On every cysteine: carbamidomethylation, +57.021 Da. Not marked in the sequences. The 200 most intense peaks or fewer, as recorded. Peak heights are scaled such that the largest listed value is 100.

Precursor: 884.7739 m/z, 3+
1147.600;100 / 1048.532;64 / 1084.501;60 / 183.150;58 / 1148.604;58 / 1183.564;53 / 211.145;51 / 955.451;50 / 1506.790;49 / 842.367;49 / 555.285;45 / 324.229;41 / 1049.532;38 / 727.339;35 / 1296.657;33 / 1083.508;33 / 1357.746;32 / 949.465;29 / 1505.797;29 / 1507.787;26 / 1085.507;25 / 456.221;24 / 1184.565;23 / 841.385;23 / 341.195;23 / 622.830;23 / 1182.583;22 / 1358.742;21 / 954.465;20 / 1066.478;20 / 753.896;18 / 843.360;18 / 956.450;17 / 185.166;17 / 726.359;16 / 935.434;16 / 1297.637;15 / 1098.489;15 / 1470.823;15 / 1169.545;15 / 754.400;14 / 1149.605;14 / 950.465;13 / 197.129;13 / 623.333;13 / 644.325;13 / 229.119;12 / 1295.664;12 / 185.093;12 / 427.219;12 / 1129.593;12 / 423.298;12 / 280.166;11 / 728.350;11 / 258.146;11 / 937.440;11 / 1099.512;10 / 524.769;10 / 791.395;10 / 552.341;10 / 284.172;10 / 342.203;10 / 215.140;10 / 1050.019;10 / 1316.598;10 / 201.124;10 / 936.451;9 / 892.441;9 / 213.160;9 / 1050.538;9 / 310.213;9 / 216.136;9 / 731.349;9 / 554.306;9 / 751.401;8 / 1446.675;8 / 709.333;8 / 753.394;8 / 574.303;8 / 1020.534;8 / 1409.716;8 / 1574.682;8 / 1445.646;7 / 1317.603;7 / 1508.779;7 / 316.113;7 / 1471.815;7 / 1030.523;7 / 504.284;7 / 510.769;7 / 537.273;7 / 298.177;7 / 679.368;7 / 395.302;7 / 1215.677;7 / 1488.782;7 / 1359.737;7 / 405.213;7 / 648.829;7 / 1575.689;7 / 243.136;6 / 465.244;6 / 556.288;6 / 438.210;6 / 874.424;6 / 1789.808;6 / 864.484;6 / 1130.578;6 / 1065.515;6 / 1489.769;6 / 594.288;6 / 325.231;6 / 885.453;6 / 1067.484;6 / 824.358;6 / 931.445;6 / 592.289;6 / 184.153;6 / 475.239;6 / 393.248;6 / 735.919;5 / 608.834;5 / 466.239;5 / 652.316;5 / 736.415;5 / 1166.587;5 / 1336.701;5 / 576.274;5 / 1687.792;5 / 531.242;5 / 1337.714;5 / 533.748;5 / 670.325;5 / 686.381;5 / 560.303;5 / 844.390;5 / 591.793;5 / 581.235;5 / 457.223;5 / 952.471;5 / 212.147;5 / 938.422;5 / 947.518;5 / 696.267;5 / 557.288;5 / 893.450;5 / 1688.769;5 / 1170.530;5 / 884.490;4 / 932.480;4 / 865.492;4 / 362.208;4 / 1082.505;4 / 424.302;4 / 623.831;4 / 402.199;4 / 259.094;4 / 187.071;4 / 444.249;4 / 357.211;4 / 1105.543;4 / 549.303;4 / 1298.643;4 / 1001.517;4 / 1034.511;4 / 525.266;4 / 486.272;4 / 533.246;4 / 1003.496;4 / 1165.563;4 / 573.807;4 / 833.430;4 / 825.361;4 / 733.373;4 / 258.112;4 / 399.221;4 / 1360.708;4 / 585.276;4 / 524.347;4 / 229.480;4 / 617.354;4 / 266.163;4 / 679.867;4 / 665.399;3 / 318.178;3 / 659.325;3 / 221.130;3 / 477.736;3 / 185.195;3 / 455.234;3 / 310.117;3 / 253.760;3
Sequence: PSLEQPVLTLEEFAYGFHEFGNK (confidence 90%)
PTMs: none
Formula: C124H178N28O37
Intensity explained: 12%
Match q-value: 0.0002
Annotated peaks: y3+ (318.178), y4+ (465.244), y5+ (594.288), y6+ (731.349), y8+ (935.434), y9+ (1098.489), y10+ (1169.545), y10++ (585.276), y11+ (1316.598), y12+ (1445.646), y13+ (1574.682), y14+ (1687.792), y14++ (844.390), b2+ (185.093), b3+ (298.177), b4+ (427.219), b5+ (555.285), b7+ (751.401), b8+ (864.484), b12+ (1336.701), y5-H2O+ (576.274), b3-H2O+ (280.166), b5-H2O+ (537.273), b9-H2O+ (947.518), a4+ (399.221), b5+ isotope (556.288), b5+ 2nd isotope (557.288), b8+ isotope (865.492), y11+ isotope (1317.603), b12+ isotope (1337.714), y13+ isotope (1575.689)

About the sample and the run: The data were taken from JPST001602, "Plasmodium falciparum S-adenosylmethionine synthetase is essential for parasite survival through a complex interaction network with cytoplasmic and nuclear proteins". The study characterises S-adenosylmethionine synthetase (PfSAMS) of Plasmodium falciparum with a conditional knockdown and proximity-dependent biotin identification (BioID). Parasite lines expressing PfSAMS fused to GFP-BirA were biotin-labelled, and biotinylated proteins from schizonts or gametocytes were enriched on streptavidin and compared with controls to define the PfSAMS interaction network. Conditions of this sample: organism: Plasmodium falciparum; strain: NF54; extract: streptavidin pull-down of biotinylated proteins; method: nanoLC-MS/MS Orbitrap Exploris 480 DDA positive mode. The peptides result from digestion with trypsin. Acquired with HCD fragmentation.